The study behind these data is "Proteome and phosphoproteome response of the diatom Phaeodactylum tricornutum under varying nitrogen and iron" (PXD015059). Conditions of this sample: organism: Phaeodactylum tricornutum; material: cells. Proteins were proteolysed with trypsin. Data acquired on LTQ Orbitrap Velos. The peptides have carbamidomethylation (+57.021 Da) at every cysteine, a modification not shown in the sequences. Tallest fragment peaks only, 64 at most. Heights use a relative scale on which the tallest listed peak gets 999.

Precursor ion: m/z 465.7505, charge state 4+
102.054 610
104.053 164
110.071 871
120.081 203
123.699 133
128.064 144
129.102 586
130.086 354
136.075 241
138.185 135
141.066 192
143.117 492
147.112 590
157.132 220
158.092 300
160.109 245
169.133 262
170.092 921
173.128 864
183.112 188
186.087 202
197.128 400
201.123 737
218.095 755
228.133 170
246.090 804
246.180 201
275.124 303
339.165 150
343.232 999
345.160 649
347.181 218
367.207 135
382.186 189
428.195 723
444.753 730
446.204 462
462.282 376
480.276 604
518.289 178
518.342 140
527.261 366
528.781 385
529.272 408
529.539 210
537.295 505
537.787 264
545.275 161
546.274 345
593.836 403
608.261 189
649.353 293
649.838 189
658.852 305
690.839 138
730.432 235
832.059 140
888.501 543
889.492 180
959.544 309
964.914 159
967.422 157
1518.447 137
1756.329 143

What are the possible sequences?
NMVTVELNAGTLHHPVK (secure)

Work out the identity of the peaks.
343.232	y(3)
110.071	H immonium
173.128	VT-CO internal
246.090	b(2)
218.095	a(2)
201.123	VT internal
444.753	y(8)^2+
428.195	b(4)-H2O
345.160	b(3)
102.054	E immonium
480.276	y(9)^2+
147.112	y(1)
129.102	y(1)-H2O
888.501	y(8)
537.295	y(10)^2+
446.204	b(4)
593.836	y(11)^2+
197.128	PV internal
528.781	y(10)-NH3^2+
462.282	y(4)-H2O
527.261	b(5)-H2O
130.086	y(1)-NH3
959.544	y(9)
275.124	HH internal
158.092	NA-CO internal
649.353	y(12)-H2O^2+
169.133	PV-CO internal
730.432	y(6)
186.087	NA internal
246.180	y(2)
649.838	y(12)-NH3^2+
183.112	VT-H2O internal
228.133	LN internal
104.053	M immonium
545.275	b(5)
690.839	b(13)^2+

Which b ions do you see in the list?
b2, b3, b4, b5 and b13.

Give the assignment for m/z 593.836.
m/z: 593.836 | Ion: y(11)^2+ | Description: the last 11 residues (LNAGTLHHPVK), charge 2+

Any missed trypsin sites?
No missed cleavages.

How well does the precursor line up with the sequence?
Compared with the calculated m/z (465.7504), the error amounts to +0.3 ppm.